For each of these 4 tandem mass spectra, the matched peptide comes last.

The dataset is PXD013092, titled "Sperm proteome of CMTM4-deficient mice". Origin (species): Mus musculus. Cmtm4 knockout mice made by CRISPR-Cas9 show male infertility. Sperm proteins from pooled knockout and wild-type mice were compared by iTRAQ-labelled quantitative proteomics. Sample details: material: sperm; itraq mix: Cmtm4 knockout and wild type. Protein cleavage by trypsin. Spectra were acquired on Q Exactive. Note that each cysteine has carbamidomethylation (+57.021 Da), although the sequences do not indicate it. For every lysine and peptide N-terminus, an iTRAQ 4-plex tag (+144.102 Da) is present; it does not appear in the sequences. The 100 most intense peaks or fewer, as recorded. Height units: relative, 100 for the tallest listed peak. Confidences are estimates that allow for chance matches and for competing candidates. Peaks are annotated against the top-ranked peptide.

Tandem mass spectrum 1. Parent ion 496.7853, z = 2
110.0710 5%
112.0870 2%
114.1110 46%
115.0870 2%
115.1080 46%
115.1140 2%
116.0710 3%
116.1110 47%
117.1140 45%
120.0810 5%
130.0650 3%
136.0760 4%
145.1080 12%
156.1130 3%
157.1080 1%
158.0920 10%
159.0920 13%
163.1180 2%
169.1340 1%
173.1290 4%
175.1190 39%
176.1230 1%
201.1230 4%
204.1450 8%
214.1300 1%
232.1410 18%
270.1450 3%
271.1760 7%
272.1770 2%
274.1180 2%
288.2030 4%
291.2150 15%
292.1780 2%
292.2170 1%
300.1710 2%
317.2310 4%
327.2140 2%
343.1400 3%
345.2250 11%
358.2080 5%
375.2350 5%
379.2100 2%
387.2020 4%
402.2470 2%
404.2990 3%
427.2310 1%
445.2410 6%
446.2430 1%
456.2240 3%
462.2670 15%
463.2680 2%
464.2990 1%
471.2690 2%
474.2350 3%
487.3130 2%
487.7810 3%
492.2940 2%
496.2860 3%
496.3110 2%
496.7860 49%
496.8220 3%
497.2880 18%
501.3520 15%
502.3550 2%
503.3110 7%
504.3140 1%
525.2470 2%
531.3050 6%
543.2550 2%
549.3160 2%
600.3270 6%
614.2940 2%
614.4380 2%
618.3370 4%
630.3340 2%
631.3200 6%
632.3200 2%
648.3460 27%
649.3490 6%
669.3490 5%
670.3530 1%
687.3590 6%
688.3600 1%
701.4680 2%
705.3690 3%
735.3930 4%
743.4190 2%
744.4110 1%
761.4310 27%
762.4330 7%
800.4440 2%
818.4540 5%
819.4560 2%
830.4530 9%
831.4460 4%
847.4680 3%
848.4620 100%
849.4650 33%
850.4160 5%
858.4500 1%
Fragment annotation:
imm R-NH3: 112.0870
reporter ion: 114.1110
reporter ion: 115.1080
reporter ion: 115.1140
reporter ion: 116.1110
reporter ion: 117.1140
intact tag: 145.1080
y1-H2O: 157.1080
y1-NH3: 158.0920
imm W: 159.0920
SL-CO internal: 173.1290
y1: 175.1190
y1 M+1: 176.1230
SL internal: 201.1230
a1: 204.1450
b1: 232.1410
y2-NH3: 271.1760
LW-CO internal: 272.1770
WS internal: 274.1180
y2: 288.2030
LW internal: 300.1710
a2: 317.2310
b2-H2O: 327.2140
b2: 345.2250
y3-NH3: 358.2080
y3: 375.2350
LWS internal: 387.2020
y4-NH3: 445.2410
y4-NH3 M+1: 446.2430
y4: 462.2670
y4 M+1: 463.2680
LWSS internal: 474.2350
prec-H2O++: 487.7810
prec++: 496.7860
prec++ M+1: 497.2880
a3: 503.3110
a3 M+1: 504.3140
b3: 531.3050
b4-H2O: 600.3270
b4: 618.3370
y5-H2O: 630.3340
y5-NH3: 631.3200
y5-NH3 M+1: 632.3200
y5: 648.3460
y5 M+1: 649.3490
b5-H2O: 687.3590
b5-H2O M+1: 688.3600
b5: 705.3690
y6-H2O: 743.4190
y6-NH3: 744.4110
y6: 761.4310
y6 M+1: 762.4330
b6-H2O: 800.4440
b6: 818.4540
b6 M+1: 819.4560
Hits:
* SLWSSLR	0.99
Molecular formula: C42[13C]3H73N12[15N]O12
Bonds covered: 6 of 6
Precursor neutral mass: 991.556 Da

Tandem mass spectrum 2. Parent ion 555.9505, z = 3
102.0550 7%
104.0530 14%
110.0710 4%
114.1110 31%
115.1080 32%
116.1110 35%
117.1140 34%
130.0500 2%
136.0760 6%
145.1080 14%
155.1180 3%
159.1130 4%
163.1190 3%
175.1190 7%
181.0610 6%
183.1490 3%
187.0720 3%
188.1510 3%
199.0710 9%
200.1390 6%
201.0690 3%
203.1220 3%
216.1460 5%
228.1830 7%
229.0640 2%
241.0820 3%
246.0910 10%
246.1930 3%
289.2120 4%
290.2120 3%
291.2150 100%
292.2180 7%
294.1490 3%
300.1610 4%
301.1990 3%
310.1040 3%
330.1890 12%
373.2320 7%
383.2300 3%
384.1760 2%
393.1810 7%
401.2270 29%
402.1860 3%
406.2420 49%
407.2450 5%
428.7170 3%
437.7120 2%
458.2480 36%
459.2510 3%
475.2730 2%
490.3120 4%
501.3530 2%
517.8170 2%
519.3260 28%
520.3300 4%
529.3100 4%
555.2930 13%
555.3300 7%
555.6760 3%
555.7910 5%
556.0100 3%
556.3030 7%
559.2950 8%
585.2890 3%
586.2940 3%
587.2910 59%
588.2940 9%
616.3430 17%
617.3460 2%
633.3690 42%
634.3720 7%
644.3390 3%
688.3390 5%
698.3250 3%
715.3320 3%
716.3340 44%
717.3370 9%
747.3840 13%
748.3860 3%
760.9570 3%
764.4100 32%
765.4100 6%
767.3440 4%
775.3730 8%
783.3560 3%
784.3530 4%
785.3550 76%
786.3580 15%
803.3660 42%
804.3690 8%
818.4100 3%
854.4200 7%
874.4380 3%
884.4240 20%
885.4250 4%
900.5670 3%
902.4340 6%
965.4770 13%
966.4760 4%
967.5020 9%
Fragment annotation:
imm E: 102.0550
imm M: 104.0530
reporter ion: 114.1110
reporter ion: 115.1080
reporter ion: 116.1110
reporter ion: 117.1140
intact tag: 145.1080
GE internal: 187.0720
a1: 188.1510
b1: 216.1460
MN internal: 246.0910
y1: 291.2150
y1 M+1: 292.2180
b2: 330.1890
a3: 373.2320
b3: 401.2270
y2: 406.2420
y2 M+1: 407.2450
b4: 458.2480
b4 M+1: 459.2510
y3: 519.3260
y3 M+1: 520.3300
a5: 559.2950
b5: 587.2910
b5 M+1: 588.2940
y4-NH3: 616.3430
y4-NH3 M+1: 617.3460
y4: 633.3690
y4 M+1: 634.3720
a6: 688.3390
b6-H2O: 698.3250
b6: 716.3340
b6 M+1: 717.3370
y5-NH3: 747.3840
y5-NH3 M+1: 748.3860
y5: 764.4100
y5 M+1: 765.4100
a7: 775.3730
b7-H2O: 785.3550
b7-H2O M+1: 786.3580
b7: 803.3660
b7 M+1: 804.3690
a8: 874.4380
b8-H2O: 884.4240
b8-H2O M+1: 885.4250
b8: 902.4340
Hits:
* ANAGEESVMNLDK	0.99
Molecular formula: C63[13C]6H116N18[15N]2O25S
Bonds covered: 12 of 12
Precursor neutral mass: 1664.830 Da

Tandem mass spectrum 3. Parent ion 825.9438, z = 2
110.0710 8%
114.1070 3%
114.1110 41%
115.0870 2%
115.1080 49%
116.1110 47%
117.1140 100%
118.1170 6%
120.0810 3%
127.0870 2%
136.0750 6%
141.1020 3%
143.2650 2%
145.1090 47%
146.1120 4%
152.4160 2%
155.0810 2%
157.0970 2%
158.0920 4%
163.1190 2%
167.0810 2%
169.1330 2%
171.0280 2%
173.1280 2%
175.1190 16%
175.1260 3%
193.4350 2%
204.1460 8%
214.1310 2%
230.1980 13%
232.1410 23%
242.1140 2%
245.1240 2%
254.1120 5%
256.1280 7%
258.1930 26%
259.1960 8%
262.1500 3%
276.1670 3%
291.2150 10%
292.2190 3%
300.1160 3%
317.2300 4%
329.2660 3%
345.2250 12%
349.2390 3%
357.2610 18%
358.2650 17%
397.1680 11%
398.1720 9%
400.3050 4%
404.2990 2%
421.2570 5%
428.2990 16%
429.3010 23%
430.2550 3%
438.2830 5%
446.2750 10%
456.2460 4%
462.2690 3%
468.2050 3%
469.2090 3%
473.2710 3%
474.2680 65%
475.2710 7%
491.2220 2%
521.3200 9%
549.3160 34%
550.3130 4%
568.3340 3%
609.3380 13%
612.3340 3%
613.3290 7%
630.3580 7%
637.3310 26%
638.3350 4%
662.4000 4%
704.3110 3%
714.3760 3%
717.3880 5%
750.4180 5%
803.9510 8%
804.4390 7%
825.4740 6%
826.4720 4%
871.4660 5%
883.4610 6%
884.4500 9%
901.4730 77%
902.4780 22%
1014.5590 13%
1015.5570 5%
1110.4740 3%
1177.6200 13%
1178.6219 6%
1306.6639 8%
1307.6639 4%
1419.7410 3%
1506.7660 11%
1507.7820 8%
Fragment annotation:
reporter ion: 114.1070
reporter ion: 114.1110
reporter ion: 115.1080
reporter ion: 116.1110
reporter ion: 117.1140
reporter ion M+1: 118.1170
imm Y: 136.0750
intact tag: 145.1090
intact tag M+1: 146.1120
y1-NH3: 158.0920
y1: 175.1190
a1: 204.1460
b1: 232.1410
y2-NH3: 245.1240
SPA internal: 256.1280
y2: 262.1500
a2: 317.2300
b2: 345.2250
a3: 446.2750
PASLS internal: 456.2460
y4: 462.2690
b3: 474.2680
b3 M+1: 475.2710
a4: 609.3380
y6-NH3: 613.3290
y6: 630.3580
b4: 637.3310
b4 M+1: 638.3350
y7: 717.3880
b5: 750.4180
y9-H2O: 883.4610
y9-NH3: 884.4500
y9: 901.4730
y9 M+1: 902.4780
y10: 1014.5590
y10 M+1: 1015.5570
y11: 1177.6200
y11 M+1: 1178.6219
y12: 1306.6639
y12 M+1: 1307.6639
y13: 1419.7410
Hits:
* SLEYIPSSPASLSR	0.99
Molecular formula: C70[13C]3H119N18[15N]O24
Bonds covered: 10 of 13
Precursor neutral mass: 1649.873 Da

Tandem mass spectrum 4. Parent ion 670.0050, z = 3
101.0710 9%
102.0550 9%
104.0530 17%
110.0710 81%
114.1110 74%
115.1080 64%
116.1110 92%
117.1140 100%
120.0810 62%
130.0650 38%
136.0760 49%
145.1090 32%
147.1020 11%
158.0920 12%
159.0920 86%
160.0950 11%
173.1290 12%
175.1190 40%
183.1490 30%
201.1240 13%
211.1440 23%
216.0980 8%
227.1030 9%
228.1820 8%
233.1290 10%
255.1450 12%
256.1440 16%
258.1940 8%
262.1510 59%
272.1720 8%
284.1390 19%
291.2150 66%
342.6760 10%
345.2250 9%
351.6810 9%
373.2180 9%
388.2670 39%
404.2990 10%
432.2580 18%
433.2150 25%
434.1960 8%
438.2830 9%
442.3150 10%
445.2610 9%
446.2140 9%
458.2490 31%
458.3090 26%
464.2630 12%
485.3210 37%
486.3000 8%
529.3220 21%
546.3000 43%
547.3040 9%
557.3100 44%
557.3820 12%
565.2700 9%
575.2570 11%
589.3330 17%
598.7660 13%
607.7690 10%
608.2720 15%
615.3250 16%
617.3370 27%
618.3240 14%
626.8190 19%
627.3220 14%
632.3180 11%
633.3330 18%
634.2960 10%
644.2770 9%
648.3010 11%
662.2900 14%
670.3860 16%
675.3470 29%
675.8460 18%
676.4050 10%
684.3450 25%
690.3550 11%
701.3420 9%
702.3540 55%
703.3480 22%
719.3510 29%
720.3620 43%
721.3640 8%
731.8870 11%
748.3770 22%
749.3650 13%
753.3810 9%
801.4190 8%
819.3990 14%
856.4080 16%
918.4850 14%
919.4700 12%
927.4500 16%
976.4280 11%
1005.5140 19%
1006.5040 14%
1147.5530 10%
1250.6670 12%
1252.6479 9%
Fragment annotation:
imm M: 104.0530
reporter ion: 114.1110
reporter ion: 115.1080
reporter ion: 116.1110
reporter ion: 117.1140
intact tag: 145.1090
y1-NH3: 158.0920
imm W: 159.0920
imm W M+1: 160.0950
y1: 175.1190
y2: 262.1510
b3: 432.2580
y4: 433.2150
b4: 546.3000
b4 M+1: 547.3040
b5-H2O: 615.3250
y6: 617.3370
b5: 633.3330
b6-H2O: 702.3540
b6: 720.3620
b6 M+1: 721.3640
y7: 748.3770
y9: 918.4850
y10: 1005.5140
b10: 1147.5530
Hits:
* SSLNSSPWSGLMALGNSR	0.99
Molecular formula: C82[13C]3H138N25[15N]O28S
Bonds covered: 12 of 17
Precursor neutral mass: 2006.993 Da